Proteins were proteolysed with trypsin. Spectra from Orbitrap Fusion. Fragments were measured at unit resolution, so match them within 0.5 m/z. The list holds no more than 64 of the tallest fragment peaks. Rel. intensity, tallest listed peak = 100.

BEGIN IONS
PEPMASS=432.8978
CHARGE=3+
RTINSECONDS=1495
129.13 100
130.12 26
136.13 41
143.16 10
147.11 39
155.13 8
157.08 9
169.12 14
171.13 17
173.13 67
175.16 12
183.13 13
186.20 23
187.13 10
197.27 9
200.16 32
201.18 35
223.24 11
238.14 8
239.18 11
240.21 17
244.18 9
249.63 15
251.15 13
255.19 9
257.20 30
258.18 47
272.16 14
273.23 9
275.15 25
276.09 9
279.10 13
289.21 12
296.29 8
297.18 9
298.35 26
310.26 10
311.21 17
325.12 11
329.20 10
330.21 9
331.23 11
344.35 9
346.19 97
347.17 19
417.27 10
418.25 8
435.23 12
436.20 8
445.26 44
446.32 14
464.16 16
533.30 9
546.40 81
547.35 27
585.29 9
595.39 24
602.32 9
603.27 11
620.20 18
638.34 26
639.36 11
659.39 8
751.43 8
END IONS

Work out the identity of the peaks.
y(1)-H2O	129.13
y(3)	346.19
y(5)	546.40
y(2)-NH3	258.18
y(4)	445.26
imm. Y	136.13
y(1)	147.11
y(5) 13C	547.35
b(6)	638.34
y(2)	275.15
b(2)	186.20
b(4)	464.16
b(2)-NH3	169.12
y(4) 13C	446.32
b(3)++	175.16
b(6) 13C	639.36
y(8)++	417.27
y(3)-NH3	329.20
b(7)	751.43
y(6)	659.39

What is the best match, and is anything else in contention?
GKYDSSITVAQK
Match confidence: near certain, 99%

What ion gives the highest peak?
m/z: 129.13 | Ion: y(1)-H2O | Description: the last residue (K), charge 1+ after loss of water